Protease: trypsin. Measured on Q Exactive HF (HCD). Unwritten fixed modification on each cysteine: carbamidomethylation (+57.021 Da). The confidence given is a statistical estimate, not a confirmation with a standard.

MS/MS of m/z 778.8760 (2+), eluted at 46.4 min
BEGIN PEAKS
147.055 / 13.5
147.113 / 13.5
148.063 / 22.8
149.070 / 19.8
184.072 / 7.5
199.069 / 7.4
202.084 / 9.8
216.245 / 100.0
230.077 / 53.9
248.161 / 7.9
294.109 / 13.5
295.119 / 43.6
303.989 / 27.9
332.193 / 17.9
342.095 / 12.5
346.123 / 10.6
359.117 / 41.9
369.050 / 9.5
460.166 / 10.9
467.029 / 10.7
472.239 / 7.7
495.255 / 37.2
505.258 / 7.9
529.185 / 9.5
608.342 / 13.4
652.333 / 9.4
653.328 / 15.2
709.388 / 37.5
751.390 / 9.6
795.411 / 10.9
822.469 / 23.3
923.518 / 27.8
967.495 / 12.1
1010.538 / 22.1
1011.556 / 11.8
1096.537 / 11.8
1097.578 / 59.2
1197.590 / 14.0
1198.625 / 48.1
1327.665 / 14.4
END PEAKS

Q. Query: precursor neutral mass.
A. The expression (m/z − 1.00728) × 2 evaluates to 1555.737 Da.

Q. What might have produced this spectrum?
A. NDETSSTLTIYNAK [0.99]

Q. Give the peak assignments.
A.
m/z 147.113: y1
m/z 202.084: a2
m/z 230.077: b2
m/z 332.193: y3
m/z 342.095: b3-NH3
m/z 346.123: DET internal
m/z 359.117: b3
m/z 460.166: b4
m/z 495.255: y4
m/z 529.185: b5-H2O
m/z 608.342: y5
m/z 709.388: y6
m/z 822.469: y7
m/z 923.518: y8
m/z 1010.538: y9
m/z 1097.578: y10
m/z 1198.625: y11
m/z 1327.665: y12

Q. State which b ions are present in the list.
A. b2, b3 and b4.

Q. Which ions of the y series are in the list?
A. y1, y3, y4, y5, y6, y7, y8, y9, y10, y11 and y12.

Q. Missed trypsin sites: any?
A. It has none.